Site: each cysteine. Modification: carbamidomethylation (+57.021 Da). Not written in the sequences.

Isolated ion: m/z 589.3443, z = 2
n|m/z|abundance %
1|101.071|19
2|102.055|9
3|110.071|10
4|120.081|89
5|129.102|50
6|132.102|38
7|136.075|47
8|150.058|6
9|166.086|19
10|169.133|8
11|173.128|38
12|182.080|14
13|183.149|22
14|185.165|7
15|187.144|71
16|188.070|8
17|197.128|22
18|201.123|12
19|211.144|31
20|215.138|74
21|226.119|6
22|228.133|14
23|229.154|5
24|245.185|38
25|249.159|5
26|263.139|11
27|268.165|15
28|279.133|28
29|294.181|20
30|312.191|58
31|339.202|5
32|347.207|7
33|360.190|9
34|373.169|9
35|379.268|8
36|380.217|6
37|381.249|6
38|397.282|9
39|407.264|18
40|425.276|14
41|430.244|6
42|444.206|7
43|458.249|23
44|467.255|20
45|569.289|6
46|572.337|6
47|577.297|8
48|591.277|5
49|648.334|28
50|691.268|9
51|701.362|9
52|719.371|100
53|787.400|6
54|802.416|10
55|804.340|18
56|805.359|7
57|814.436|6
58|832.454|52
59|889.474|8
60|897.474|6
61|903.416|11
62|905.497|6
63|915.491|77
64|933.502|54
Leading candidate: KFATEAAITIL (confidence 99%)
Modifications: none
Elemental formula: C55H92N12O16
Theoretical neutral mass: 1176.6754 Da
Error: -1.2 ppm
Explained intensity: 54%
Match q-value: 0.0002
Source protein: T-complex protein 1 subunit alpha (TCP1, P17987)
Species: Homo sapiens
Fragment matches:
- 102.055: E immonium
- 120.081: F immonium
- 132.102: y1
- 187.144: int IT-CO
- 197.128: int IT-H2O
- 215.138: int IT
- 245.185: y2
- 347.207: b3
- 360.190: b7²⁺
- 373.169: int ATEA
- 430.244: b4-H2O
- 458.249: b9-H2O²⁺
- 467.255: b9²⁺
- 577.297: b5
- 648.334: b6
- 701.362: b7-H2O
- 719.371: b7
- 832.454: b8
- 915.491: b9-H2O
- 933.502: b9

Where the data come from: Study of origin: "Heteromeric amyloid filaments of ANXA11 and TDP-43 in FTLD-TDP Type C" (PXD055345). Sample origin: Homo sapiens. Sample conditions: material: prefrontal cortex, sarkosyl-insoluble filament extract; clinical group: FTLD-TDP type C; extract: sarkosyl-insoluble, chymotrypsin digest; fraction: 4. Protease used: chymotrypsin. Setup: Q Exactive Plus, HCD.